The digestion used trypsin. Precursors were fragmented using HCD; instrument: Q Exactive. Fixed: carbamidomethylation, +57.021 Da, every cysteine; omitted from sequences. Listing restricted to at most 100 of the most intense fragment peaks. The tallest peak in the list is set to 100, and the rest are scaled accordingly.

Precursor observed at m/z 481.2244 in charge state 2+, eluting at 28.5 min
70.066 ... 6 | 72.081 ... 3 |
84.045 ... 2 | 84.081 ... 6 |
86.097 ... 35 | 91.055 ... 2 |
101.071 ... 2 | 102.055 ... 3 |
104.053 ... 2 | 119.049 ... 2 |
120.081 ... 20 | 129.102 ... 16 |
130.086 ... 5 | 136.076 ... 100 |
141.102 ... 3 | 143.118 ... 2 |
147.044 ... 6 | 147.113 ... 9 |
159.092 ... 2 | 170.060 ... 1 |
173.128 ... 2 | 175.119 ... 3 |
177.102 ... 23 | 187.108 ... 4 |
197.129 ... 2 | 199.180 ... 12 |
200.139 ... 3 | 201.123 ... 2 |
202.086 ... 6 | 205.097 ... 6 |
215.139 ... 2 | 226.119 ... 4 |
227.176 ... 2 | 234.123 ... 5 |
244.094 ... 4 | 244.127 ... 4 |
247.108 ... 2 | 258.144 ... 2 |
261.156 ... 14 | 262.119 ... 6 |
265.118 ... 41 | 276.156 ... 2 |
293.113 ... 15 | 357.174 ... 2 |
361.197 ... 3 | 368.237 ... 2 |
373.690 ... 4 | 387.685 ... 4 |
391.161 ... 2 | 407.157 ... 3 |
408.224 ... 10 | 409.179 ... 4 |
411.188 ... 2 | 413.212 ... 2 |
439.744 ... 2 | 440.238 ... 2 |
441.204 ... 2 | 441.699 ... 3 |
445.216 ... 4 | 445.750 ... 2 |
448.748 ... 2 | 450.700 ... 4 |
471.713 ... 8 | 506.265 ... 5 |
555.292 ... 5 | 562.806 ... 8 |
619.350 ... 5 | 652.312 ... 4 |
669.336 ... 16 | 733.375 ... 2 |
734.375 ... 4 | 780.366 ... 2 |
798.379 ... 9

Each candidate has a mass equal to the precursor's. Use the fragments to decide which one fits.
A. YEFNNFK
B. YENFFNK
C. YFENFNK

B, which is YENFFNK. b and y ions matched to peaks: 5 for A, 8 for B and 4 for C.

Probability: 99%
Interpreted peaks: 136.076 immonium Y, 265.118 a2, 120.081 immonium F, 669.336 y5, 129.102 y1-H2O, 293.113 b2, 261.156 y2, 408.224 y3, 147.113 y1, 798.379 y6, 84.081 immonium K-NH3, 262.119 internal-NF, 555.292 y4, 130.086 y1-NH3, 234.123 internal-NF-CO, 244.127 y2-NH3, 244.094 internal-EN, 652.312 y5-NH3, 407.157 b3, 102.055 immonium E, 780.366 y6-H2O, 391.161 internal-ENF, 84.045 immonium E-H2O